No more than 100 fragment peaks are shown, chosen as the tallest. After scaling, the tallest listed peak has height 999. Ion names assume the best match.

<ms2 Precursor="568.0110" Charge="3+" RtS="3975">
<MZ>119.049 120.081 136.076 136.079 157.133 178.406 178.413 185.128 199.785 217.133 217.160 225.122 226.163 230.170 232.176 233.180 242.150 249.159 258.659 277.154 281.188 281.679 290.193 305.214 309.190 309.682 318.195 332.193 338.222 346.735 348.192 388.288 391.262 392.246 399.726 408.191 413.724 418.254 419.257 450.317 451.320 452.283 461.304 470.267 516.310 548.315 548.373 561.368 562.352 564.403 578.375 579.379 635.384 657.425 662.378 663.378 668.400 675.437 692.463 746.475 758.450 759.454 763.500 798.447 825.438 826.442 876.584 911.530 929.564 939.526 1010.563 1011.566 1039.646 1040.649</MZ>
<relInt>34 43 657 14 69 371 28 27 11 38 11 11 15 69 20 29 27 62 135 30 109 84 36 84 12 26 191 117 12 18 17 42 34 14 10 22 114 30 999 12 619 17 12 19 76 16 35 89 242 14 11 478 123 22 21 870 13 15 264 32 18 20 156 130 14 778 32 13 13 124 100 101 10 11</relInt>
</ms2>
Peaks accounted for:
y1: 451.320
y1 2+: 226.163
y2: 579.379
y2 2+: 290.193
y3: 692.463
y3 2+: 346.735
y4: 763.500
y5: 876.584
y6: 1039.646
b1: 419.257
b2: 516.310
b3: 663.378
b4: 826.442
b5: 939.526
b6: 1010.563
y2-H2O: 561.368
y2-NH3: 562.352
y2-NH3 2+: 281.679
y3-NH3: 675.437
y3-NH3 2+: 338.222
y4-NH3: 746.475
a1: 391.262
a3: 635.384
a4: 798.447
a5: 911.530
int LA-CO: 157.133
int LA: 185.128
int LQ: 242.150
int YL-CO: 249.159
int YL: 277.154
int YLA: 348.192
int PFY: 408.191
imm F: 120.081
imm Y: 136.076
tag ion: 305.214
b6 iso1: 1011.566
y6 iso1: 1040.649
First choice: [+304.2071]-NPFYLALQK[+304.2071]
Certainty: 0.99
Modifications: a TMTpro tag on the N-terminus and a TMTpro tag on K9 | Calculated monoisotopic mass: 1701.0111 Da | Precursor error: +0.1 ppm | Explained intensity: 79% | Bond coverage: 8 of 8 | Protein match: Ankyrin repeat domain-containing protein 27 (ANKRD27, Q96NW4) | Organism: Homo sapiens | Observed mass: 1701.011 Da | Stretches of unproven order: none

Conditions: Organism(s): Homo sapiens. Digestion of the proteins employed trypsin. Spectra were acquired by HCD fragmentation; the instrument was Orbitrap Fusion Lumos.